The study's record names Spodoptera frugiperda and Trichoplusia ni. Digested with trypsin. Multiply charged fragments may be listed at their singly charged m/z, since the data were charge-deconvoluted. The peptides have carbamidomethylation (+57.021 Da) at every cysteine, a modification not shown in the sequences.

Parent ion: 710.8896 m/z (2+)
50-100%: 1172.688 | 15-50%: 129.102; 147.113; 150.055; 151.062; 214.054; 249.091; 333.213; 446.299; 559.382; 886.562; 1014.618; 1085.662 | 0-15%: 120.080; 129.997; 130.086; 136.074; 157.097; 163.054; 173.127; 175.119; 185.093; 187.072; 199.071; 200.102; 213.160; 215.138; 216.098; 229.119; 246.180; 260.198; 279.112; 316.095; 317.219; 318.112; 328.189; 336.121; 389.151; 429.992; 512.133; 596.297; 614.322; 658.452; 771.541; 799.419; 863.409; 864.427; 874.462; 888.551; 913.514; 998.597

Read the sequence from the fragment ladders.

The precursor has m/z 710.8896 and charge 2+, which gives a neutral mass of 1419.765 Da.

The y series goes from the C-terminus, and its starting value is water plus a proton (19.018):
y1 147.113: +128.095 = K
y2 246.180: +99.067 = V
y3 333.213: +87.033 = S
y4 446.299: +113.086 = L/I
y5 559.382: +113.083 = L/I
y6 658.452: +99.070 = V
y7 771.541: +113.089 = L/I
y8 886.562: +115.021 = D
y9 1014.618: +128.056 = Q
y10 1085.662: +71.044 = A
y11 1172.688: +87.026 = S
Interval from the last y ion to the full peptide (MH+): 248.08 = possibly M(+15.99) + T (order not shown)

The b series is read from the N-terminus and starts from a proton (1.007):
b2 249.091: +248.084 = possibly M(+15.99) + T (order not shown)
b3 336.121: +87.030 = S

Combined: (248.084 Da)SAQDLVLLSVK. These steps give only the mass of each gap. L = Leu or Ile.

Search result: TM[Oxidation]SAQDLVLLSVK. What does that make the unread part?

TM[Oxidation] accounts for the 248.084 gap (calc. 248.083).
The whole peptide comes to 1419.764 Da, against 1419.765 measured.

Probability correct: 99%
Peak identities: 129.102 is y1-H2O, 130.086 is y1-NH3, 147.113 is y1, 185.093 is b2-CH4SO, 200.102 is internal AQ, 213.160 is internal LV, 229.119 is internal DL, 246.180 is y2, 249.091 is b2, 318.112 is b3-H2O, 328.189 is internal DLV, 333.213 is y3, 336.121 is b3, 389.151 is b4-H2O, 446.299 is y4, 559.382 is y5, 658.452 is y6, 771.541 is y7, 886.562 is y8, 1014.618 is y9, 1085.662 is y10, 1172.688 is y11